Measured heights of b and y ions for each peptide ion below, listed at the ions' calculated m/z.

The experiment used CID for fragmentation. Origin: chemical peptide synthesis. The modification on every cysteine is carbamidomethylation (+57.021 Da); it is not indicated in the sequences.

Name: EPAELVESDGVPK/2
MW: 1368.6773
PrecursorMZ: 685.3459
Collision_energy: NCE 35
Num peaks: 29
227.103 11 b2
244.166 335 y2
298.140 7 b3
301.661 1 y6^2
343.234 28 y3
366.182 1 y7^2
400.255 72 y4
415.716 3 y8^2
427.182 13 b4
472.258 9 y9^2
515.282 77 y5
536.780 17 y10^2
540.266 37 b5
572.298 19 y11^2
602.314 323 y6
620.825 23 y12^2
639.335 51 b6
731.357 999 y7
768.377 28 b7
830.425 816 y8
855.409 10 b8
943.509 390 y9
970.436 28 b9
1027.458 14 b10
1072.552 47 y10
1126.526 195 b11
1143.589 30 y11
1223.579 3 b12
1240.642 1 y12

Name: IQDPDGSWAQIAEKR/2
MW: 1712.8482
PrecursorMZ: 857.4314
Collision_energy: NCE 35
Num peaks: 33
242.150 2 b2
303.214 38 y2
357.177 30 b3
432.257 16 y3
454.230 2 b4
501.280 5 y8^2
503.294 49 y4
544.796 5 y9^2
569.257 23 b5
573.307 113 y10^2
616.378 41 y5
626.278 7 b6
630.820 15 y11^2
679.347 999 y12^2
713.310 12 b7
736.860 161 y13^2
744.436 54 y6
770.376 2 b14^2
800.889 15 y14^2
815.473 85 y7
899.389 14 b8
970.427 15 b9
1001.553 73 y8
1088.585 24 y9
1098.485 12 b10
1145.606 146 y10
1211.569 18 b11
1260.633 16 y11
1282.606 8 b12
1357.686 97 y12
1411.649 17 b13
1472.713 49 y13
1539.744 7 b14

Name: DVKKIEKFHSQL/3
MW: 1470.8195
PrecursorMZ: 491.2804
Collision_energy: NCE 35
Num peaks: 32
172.102 1 b3^2
215.103 120 b2
236.150 1 b4^2
260.160 50 y2
316.164 4 y5^2
343.198 25 b3
347.193 101 y3
357.213 27 b6^2
380.211 67 y6^2
421.261 134 b7^2
444.732 46 y7^2
471.293 58 b4
484.251 10 y4
494.795 10 b8^2
501.274 88 y8^2
563.324 486 b9^2
565.322 273 y9^2
584.377 63 b5
606.840 298 b10^2
629.369 957 y10^2
631.320 116 y5
670.870 999 b11^2
678.904 47 y11^2
713.419 54 b6
759.415 58 y6
841.514 6 b7
888.457 29 y7
988.583 5 b8
1001.541 23 y8
1125.641 3 b9
1129.636 6 y9
1212.674 1 b10

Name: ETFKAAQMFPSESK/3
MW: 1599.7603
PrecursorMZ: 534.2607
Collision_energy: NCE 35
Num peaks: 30
231.098 6 b2
234.145 20 y2
274.140 130 y5^2
289.153 18 b5^2
324.671 4 b6^2
347.674 82 y6^2
363.187 7 y3
378.166 2 b3
388.701 11 b7^2
413.194 65 y7^2
450.219 35 y4
454.221 33 b8^2
477.223 90 y8^2
512.742 76 y9^2
527.755 62 b9^2
547.272 999 y5
548.261 264 y10^2
612.308 16 y11^2
648.335 21 b6
684.319 7 b12^2
685.842 68 y12^2
694.341 176 y6
727.835 8 b13^2
736.366 7 y13^2
776.394 16 b7
825.381 140 y7
907.434 27 b8
953.440 12 y8
1054.503 9 b9
1095.514 1 y10